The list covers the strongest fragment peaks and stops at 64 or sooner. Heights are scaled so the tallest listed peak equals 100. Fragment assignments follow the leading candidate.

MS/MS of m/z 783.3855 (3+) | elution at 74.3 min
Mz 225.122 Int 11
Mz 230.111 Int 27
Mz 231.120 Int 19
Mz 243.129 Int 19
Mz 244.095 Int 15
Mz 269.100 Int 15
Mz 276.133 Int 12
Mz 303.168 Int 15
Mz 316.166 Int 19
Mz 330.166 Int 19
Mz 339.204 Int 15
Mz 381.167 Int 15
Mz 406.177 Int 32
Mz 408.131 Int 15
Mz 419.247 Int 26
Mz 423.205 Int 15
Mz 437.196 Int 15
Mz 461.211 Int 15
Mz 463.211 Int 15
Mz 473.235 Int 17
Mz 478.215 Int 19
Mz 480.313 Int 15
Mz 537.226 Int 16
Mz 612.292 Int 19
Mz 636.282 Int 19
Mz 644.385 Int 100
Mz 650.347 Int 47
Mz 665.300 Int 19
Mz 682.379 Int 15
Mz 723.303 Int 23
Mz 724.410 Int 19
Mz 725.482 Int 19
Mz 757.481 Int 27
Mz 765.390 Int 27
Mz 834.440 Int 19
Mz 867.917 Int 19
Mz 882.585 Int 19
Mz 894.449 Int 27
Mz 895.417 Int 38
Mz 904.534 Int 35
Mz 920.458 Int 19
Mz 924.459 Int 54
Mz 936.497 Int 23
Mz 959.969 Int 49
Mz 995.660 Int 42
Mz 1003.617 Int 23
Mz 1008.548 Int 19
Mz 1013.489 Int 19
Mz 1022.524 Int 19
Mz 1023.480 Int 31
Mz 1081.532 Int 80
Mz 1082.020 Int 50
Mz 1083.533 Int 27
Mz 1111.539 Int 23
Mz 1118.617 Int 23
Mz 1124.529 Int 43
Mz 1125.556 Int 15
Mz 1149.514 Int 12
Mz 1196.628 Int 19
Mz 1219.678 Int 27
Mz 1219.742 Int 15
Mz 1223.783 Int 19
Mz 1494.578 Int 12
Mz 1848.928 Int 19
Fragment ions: 330.166 = int. EVT, 406.177 = b3, 419.247 = y3, 644.385 = y5, 724.410 = y12(2+), 757.481 = y6, 834.440 = y14(2+), 904.534 = y7, 1003.617 = y8, 1118.617 = y9, 1219.678 = y10
Assignment: [-17.0265]-QFFM[+15.9949]QYGEVTDVFIPKPFR [very high]
Chemical formula: C113H158N24O29S | Theoretical neutral mass: 2347.1347 Da | Precursor mass error: -0.0 ppm | Bond coverage: 10 of 18 | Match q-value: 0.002 | Observed mass: 2347.135 Da

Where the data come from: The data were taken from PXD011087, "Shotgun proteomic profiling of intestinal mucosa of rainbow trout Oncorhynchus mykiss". The sample was taken from Oncorhynchus mykiss. Sample details: material: posterior intestinal mucosa; treatment: Yersinia ruckeri biotype 2 (A7959-11) bath exposure; time: 3 days post exposure; extract: FASP tryptic digest. Digestion was done with trypsin. Instrument: TripleTOF 5600.